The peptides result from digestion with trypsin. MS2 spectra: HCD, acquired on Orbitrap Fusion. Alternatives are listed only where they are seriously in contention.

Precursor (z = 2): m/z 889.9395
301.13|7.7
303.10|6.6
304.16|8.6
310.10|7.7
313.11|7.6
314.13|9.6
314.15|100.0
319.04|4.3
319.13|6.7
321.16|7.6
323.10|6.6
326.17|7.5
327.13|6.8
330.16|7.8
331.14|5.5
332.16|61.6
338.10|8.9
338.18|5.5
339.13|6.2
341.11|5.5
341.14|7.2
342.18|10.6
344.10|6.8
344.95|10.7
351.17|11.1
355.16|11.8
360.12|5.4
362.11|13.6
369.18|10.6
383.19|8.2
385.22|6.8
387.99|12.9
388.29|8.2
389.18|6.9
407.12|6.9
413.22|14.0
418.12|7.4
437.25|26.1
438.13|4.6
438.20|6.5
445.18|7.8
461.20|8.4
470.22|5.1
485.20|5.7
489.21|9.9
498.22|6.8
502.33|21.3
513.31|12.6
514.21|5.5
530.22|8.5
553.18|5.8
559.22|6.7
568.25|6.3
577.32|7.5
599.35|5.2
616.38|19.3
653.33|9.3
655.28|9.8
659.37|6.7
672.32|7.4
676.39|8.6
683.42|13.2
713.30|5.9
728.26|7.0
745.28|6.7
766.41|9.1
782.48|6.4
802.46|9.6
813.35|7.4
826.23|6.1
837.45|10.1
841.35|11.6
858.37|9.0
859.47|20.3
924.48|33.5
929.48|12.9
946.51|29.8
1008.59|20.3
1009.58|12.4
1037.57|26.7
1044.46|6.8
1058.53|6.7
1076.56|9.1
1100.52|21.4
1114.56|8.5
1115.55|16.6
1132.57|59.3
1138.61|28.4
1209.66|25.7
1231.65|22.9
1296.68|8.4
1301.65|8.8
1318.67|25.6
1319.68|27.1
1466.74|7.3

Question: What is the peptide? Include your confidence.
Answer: DTPFSVGESGWNNLKK
Confidence in the match: 0.99

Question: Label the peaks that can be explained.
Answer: 314.13 b3 | 314.15 PFS-H2O internal | 332.16 PFS internal | 342.18 NNL internal | 388.29 y3 | 445.18 SGWN internal | 461.20 b4 | 502.33 y4 | 530.22 b5-H2O | 599.35 y5-NH3 | 616.38 y5 | 802.46 y6 | 859.47 y7 | 929.48 y8-NH3 | 946.51 y8 | 1058.53 y9-NH3 | 1114.56 y10-H2O | 1115.55 y10-NH3 | 1132.57 y10 | 1231.65 y11 | 1301.65 y12-NH3 | 1318.67 y12 | 1319.68 y12 13C

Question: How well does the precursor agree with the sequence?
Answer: Compared with the calculated m/z (889.9390), the error amounts to +0.5 ppm.